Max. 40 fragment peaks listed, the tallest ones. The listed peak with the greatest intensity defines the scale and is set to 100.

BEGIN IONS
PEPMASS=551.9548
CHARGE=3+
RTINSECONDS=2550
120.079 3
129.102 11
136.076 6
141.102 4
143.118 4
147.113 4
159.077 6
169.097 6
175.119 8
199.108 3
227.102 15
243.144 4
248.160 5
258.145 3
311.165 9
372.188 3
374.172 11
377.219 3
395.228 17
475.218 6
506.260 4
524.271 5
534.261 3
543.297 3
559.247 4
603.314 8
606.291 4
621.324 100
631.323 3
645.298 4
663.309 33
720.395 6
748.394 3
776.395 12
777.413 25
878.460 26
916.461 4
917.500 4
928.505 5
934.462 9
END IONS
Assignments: 621.32 [y5]; 663.31 [b6]; 878.46 [y8]; 777.41 [y7]; 395.23 [y3]; 227.10 [int(PE)]; 776.40 [b7]; 374.17 [int(PEF)]; 129.10 [y1-H2O]; 934.46 [b9]; 311.17 [y5++]; 603.31 [y5-H2O]; 475.22 [int(PEFT)]; 136.08 [immonium Y]; 720.40 [y6]; 159.08 [int(TG)]; 248.16 [y2]; 524.27 [y4]; 243.14 [b2]; 606.29 [b5]; 147.11 [y1]; 506.26 [y4-H2O]; 645.30 [b6-H2O]; 199.11 [int(PE-CO)]; 372.19 [b3]; 377.22 [y3-H2O]; 748.39 [a7]; 258.15 [int(KE)]; 120.08 [immonium F]
Best match: NKEYAGITGVPEFTK
Confidence: 99%
PTMs: none; Elemental formula: C75H116N18O24; Precursor mass error: +1.0 ppm; Intensity explained: 88%; Source protein: Aspartate aminotransferase (SMACR_08142, A0A8S8ZH96); Position in protein: 96-110; Neutral mass: 1652.843 Da; Specificity: one end was not made by the enzyme

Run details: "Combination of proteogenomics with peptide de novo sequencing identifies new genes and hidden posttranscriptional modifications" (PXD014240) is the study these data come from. This sample is of Sordaria macrospora origin. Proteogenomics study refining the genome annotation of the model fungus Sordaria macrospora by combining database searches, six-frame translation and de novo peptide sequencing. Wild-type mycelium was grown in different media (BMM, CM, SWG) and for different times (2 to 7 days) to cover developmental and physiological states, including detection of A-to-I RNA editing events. Conditions of this sample: strain: R19027 (wild type); genotype: wild type; genome: PRJNA391581; material: mycelium; time: 7 days; medium: BMM liquid medium; method: trypsin digestion, pH 8. Digestion enzyme: trypsin.